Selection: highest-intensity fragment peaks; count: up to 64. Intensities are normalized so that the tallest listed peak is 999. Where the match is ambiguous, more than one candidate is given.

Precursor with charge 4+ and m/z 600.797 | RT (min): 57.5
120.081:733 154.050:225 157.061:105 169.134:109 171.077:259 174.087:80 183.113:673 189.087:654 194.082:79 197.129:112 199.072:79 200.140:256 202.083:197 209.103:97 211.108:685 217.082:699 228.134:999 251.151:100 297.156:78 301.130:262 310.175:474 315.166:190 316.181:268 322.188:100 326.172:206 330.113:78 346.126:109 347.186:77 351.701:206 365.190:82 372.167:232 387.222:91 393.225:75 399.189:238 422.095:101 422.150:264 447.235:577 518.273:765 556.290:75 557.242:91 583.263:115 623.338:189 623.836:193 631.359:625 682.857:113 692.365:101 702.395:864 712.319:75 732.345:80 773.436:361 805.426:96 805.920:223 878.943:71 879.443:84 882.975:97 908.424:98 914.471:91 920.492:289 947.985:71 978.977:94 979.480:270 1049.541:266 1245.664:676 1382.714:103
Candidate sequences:
1. LNSEEAM[Oxidation]NLHPVEFAALAHYK: 99%
Mods: oxidation on M7
Theoretical neutral mass: 2399.1580 Da
Share of listed intensity explained: 78%
Backbone bonds with an ion: 16 of 20
Organism: Homo sapiens
Measured neutral mass: 2399.159 Da
Order not fixed by the main ion series: L1-N2, N8-L9, P11-V12, Y20-K21
Ion assignments:
120.081 733 imm(F)
154.050 225 ?
157.061 105 ?
169.134 109 internal PV-CO
171.077 259 ?
174.087 80 internal NS-CO
183.113 673 ?
189.087 654 internal SE-CO
194.082 79 ?
197.129 112 internal PV
199.072 79 internal SE-H2O
200.140 256 a2+
202.083 197 internal NS
209.103 97 internal AH
211.108 685 b2-NH3+
217.082 699 internal SE
228.134 999 b2+
251.151 100 internal LH
297.156 78 b3-H2O+
301.130 262 internal HY
310.175 474 y2+
315.166 190 b3+
316.181 268 y5++
322.188 100 internal LAH
326.172 206 internal PVE
330.113 78 ?
346.126 109 internal SEE
347.186 77 ?
351.701 206 y6++
365.190 82 ?
372.167 232 internal AHY
387.222 91 y7++
393.225 75 internal ALAH
399.189 238 ?
422.095 101 ?
422.150 264 ?
447.235 577 y3+
518.273 765 y4+
556.290 75 ?
557.242 91 ?
583.263 115 ?
623.338 189 y11++
623.836 193 y11++ 13C
631.359 625 y5+
682.857 113 y12-H2O++
692.365 101 ?
702.395 864 y6+
712.319 75 ?
732.345 80 ?
773.436 361 y7+
805.426 96 y14++
805.920 223 ?
878.943 71 y15++
879.443 84 y15++ 13C
882.975 97 ?
908.424 98 ?
914.471 91 y16++
920.492 289 y8+
947.985 71 ?
978.977 94 y17++
979.480 270 ?
1049.541 266 y9+
1245.664 676 y11+
1382.714 103 y12+

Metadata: Sample from Homo sapiens. Conditions of this sample: method: LC-MS/MS Q Exactive. How were the ions fragmented? By HCD.